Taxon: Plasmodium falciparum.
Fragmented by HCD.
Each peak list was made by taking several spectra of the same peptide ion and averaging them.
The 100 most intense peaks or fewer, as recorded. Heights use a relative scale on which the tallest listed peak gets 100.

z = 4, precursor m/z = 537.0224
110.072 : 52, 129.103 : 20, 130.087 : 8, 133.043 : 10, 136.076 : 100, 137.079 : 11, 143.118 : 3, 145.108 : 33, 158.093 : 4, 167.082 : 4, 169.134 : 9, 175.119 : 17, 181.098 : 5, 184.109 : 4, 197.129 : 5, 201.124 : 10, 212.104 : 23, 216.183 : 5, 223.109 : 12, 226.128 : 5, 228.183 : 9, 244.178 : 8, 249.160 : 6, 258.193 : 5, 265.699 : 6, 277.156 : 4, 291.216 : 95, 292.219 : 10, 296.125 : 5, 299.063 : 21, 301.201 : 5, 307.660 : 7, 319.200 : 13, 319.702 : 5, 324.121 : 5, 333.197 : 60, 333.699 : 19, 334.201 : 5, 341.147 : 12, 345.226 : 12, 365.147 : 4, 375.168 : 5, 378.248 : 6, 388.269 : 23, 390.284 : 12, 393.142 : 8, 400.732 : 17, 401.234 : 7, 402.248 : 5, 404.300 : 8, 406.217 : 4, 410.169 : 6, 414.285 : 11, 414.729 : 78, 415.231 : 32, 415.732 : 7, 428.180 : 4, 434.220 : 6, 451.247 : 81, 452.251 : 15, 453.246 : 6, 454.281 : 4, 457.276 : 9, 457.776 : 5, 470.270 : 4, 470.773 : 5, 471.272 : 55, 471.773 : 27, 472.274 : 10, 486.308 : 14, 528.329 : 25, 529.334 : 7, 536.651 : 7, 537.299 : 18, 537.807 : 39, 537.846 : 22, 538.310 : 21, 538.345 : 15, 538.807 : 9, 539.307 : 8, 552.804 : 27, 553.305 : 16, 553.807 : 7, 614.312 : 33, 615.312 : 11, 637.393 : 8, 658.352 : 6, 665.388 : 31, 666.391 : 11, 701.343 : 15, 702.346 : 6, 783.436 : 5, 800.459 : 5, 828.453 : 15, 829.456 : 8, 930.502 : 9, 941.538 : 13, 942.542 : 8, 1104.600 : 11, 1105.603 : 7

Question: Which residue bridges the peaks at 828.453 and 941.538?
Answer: A difference of 113.085 is observed; it matches leucine or isoleucine (L/I), residue mass 113.084.

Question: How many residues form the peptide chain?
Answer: 15 amino acid residues.

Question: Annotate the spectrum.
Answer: 291.216 -> y(1), 451.247 -> y(2), 226.128 -> y(2) 2+, 614.312 -> y(3), 307.660 -> y(3) 2+, 701.343 -> y(4), 244.178 -> b(1), 414.285 -> b(3), 528.329 -> b(4), 665.388 -> b(5), 333.197 -> b(5) 2+, 828.453 -> b(6), 414.729 -> b(6) 2+, 941.538 -> b(7), 471.272 -> b(7) 2+, 1104.600 -> b(8), 552.804 -> b(8) 2+, 658.352 -> b(10) 2+, 434.220 -> y(2)-NH3, 406.217 -> b(6)-NH3 2+, 216.183 -> a(1), 637.393 -> a(5), 800.459 -> a(6), 184.109 -> internal PN-CO, 212.104 -> internal PN, 249.160 -> internal YI-CO, 277.156 -> internal YI, 341.147 -> internal PNE, 375.168 -> internal YPN, 428.180 -> internal PNES, 110.072 -> imm. H, 133.043 -> imm. C(cam), 136.076 -> imm. Y, 145.108 -> cleaved tag, 137.079 -> imm. Y isotope, 292.219 -> y(1) isotope, 333.699 -> b(5) 2+ isotope, 334.201 -> b(5) 2+ 2nd isotope, 415.231 -> b(6) 2+ isotope, 415.732 -> b(6) 2+ 2nd isotope, 452.251 -> y(2) isotope, 471.773 -> b(7) 2+ isotope, 472.274 -> b(7) 2+ 2nd isotope, 529.334 -> b(4) isotope, 553.305 -> b(8) 2+ isotope, 553.807 -> b(8) 2+ 2nd isotope, 615.312 -> y(3) isotope, 666.391 -> b(5) isotope, 702.346 -> y(4) isotope, 829.456 -> b(6) isotope, 942.542 -> b(7) isotope, 1105.603 -> b(8) isotope

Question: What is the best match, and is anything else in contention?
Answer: [+144.1021]-VVANHYIYPNESYC[+57.0215]K[+144.1021], 99%

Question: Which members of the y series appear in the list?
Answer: y1, y2, y3 and y4.

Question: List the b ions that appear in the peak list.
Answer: b1, b3, b4, b5, b6, b7, b8 and b10.

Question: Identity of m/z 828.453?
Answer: The annotation at m/z 828.453 is b(6), which stands for the first 6 residues (VVANHY), charge 1+.